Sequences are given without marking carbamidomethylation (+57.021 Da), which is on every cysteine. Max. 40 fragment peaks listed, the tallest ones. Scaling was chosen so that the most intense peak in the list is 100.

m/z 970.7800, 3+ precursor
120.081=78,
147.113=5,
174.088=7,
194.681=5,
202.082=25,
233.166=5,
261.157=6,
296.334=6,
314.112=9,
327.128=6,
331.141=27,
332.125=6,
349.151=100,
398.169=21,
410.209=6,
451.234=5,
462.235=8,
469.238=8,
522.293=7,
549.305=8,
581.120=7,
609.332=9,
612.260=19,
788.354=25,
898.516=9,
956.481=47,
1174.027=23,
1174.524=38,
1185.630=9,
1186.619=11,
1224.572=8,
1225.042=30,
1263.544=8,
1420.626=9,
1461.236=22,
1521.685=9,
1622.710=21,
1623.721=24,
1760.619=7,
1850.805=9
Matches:
  NSFLTPDNAVDITTGTNSCLSNSEHSK at M+1, probability 0.85
  NSFLTPDN[Deamidated]AVDITTGTNSCLSNSEHSK, probability 0.05
Deamidation and a 13C precursor both add about 1 Da.
Explained intensity: 64%
From protein: Zinc finger and BTB domain-containing protein 39 (ZBTB39, O15060)
Organism: Homo sapiens
Fragment assignments, assuming the first: y1 147.113, y7 788.354, y15 1622.710, y17 1850.805, y22++ 1174.027, b2 202.082, b3 349.151, b4 462.235, b3-H2O 331.141, b3-NH3 332.125, a2 174.088, int. PDN 327.128, int. PDNA 398.169, int. PDNAVD 612.260, F immonium 120.081, y22++ M+1 1174.524, y15 M+1 1623.721

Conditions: This sample is of Homo sapiens origin. Sample details: strain: HEK293T; material: cells; method: Q Exactive, data-dependent MS/MS. Proteolysis: trypsin. Peptide fragmentation: HCD.